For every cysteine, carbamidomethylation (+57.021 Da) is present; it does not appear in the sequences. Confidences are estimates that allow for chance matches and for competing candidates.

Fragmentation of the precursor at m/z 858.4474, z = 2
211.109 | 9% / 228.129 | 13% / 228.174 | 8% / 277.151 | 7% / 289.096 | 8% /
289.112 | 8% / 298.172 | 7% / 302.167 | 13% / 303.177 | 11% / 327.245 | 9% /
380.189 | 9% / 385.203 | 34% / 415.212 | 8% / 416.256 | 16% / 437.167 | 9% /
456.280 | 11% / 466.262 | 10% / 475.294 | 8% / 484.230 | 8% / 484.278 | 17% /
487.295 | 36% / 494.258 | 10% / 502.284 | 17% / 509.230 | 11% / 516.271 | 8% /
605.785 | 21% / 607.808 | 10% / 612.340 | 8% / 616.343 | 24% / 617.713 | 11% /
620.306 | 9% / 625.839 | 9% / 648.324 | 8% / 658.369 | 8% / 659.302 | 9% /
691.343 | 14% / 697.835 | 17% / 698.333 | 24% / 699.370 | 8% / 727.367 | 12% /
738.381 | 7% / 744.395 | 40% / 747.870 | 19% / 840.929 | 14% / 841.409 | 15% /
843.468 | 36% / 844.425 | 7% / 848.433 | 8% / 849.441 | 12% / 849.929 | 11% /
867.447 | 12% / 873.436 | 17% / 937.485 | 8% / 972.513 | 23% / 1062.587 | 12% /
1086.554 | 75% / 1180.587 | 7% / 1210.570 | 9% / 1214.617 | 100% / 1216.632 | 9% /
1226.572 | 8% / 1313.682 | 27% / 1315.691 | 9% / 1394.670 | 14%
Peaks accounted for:
ion	m/z
b_3	302.167
y_2	303.177
b_4-H2O	385.203
y_3	416.256
b_5-H2O	484.278
y_4	487.295
b_5	502.284
y_10++	607.808
b_6-H2O	612.340
y_5	616.343
b_7-NH3	727.367
b_7	744.395
y_7	843.468
prec-H2O++	849.441
prec-NH3++	849.929
b_8	873.436
b_9	972.513
y_9	1086.554
y_10	1214.617
y_11	1313.682
Best hit: TLSTVQNEVQEALQR (prob. 99%)
Modified residues: none | Precursor mass error: -2.8 ppm | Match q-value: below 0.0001 | Precursor neutral mass: 1714.880 Da | Residues whose order the peaks leave open: T1-S3, Q14-R15

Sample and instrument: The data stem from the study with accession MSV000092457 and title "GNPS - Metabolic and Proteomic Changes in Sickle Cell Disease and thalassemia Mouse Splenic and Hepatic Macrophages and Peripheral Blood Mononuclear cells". Sample origin: Mus musculus. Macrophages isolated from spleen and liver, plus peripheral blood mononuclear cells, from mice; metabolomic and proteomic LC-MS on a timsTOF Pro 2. Proteins were subjected to digestion with trypsin. The spectra were recorded on timsTOF Pro 2.